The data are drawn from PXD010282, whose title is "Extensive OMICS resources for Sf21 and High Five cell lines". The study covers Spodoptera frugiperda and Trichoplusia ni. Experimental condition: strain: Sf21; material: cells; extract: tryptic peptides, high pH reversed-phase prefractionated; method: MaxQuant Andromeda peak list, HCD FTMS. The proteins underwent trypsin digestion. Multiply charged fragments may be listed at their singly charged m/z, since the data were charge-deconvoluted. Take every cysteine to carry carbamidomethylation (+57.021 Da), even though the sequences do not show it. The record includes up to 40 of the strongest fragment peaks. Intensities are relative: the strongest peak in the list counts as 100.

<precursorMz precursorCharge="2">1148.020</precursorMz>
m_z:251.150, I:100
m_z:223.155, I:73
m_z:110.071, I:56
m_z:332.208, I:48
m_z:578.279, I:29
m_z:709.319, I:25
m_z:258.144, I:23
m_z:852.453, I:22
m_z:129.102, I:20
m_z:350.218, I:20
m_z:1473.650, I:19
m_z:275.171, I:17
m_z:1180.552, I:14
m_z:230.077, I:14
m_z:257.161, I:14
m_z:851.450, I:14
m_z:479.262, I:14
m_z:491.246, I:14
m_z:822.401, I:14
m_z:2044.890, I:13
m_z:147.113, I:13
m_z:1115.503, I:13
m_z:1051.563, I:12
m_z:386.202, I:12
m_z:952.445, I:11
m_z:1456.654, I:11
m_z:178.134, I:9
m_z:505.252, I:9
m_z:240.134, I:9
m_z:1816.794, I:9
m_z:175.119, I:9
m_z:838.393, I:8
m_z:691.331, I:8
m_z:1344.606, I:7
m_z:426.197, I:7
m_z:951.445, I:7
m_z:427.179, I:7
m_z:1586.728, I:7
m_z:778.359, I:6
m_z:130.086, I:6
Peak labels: [(110.071, "immonium H"), (129.102, "y1-H2O"), (130.086, "y1-NH3"), (147.113, "y1"), (223.155, "a2"), (251.150, "b2"), (257.161, "y2-H2O"), (258.144, "y2-NH3"), (275.171, "y2"), (332.208, "b3-H2O"), (350.218, "b3"), (386.202, "y3-H2O"), (479.262, "b4"), (491.246, "y4"), (578.279, "y5"), (709.319, "y6"), (822.401, "y7"), (838.393, "b7"), (951.445, "y8"), (952.445, "b8"), (1115.503, "b9"), (1180.552, "y10"), (1344.606, "b11"), (1473.650, "b12"), (1586.728, "b13"), (1816.794, "y15"), (2044.890, "y17")]
Possible peptides:
* HLVETEENYTQELMSSEQK, fairly confident
Calculated mass: 2294.0373 Da
Cleavages seen: 13 of 18
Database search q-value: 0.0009
Neutral mass: 2294.025 Da
Order not fixed by the main ion series: H1-L2, T5-E7, T10-Q11, S16-E17